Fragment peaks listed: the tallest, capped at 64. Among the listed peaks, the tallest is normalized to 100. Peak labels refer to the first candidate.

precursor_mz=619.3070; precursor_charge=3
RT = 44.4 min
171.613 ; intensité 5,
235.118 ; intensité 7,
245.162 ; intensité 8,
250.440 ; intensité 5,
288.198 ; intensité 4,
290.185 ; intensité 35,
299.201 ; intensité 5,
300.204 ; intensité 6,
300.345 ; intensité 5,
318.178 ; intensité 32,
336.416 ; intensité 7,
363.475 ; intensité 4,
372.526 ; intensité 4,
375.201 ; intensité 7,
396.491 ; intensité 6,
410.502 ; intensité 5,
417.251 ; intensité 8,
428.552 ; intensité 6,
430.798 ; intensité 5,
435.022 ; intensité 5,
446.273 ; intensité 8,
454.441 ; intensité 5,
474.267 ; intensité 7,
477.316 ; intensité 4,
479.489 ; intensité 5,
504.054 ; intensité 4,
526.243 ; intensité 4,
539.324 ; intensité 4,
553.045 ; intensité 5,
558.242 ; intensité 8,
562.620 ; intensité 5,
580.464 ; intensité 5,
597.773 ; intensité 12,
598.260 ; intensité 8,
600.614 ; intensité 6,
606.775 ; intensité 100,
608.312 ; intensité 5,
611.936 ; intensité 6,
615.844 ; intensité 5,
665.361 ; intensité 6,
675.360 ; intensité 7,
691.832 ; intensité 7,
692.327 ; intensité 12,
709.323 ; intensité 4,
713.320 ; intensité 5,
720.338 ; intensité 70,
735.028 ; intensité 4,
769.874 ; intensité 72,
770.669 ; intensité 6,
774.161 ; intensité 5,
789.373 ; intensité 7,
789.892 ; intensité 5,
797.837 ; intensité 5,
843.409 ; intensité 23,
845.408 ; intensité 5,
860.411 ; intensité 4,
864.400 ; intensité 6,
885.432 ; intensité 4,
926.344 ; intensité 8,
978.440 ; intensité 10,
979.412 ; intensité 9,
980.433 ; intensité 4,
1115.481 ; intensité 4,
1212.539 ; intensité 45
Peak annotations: {"235.118": "PH internal", "288.198": "y2", "290.185": "a2", "318.178": "b2", "417.251": "b3", "446.273": "a4", "474.267": "b4", "558.242": "y9²⁺", "597.773": "y10-H2O²⁺", "598.260": "y10-NH3²⁺", "606.775": "y10²⁺", "691.832": "y12²⁺", "720.338": "b13²⁺", "769.874": "y14²⁺", "843.409": "y15²⁺", "864.400": "y7", "978.440": "y8", "1115.481": "y9", "1212.539": "y10"}
Best match: [+57.0215]-IFVGGIPHNC[+57.0215]GETELR (favoured)
Measured neutral mass: 1854.899 Da

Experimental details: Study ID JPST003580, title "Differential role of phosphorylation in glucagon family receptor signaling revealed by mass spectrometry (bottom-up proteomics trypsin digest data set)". Source species: Homo sapiens. Proteolysis was carried out with trypsin.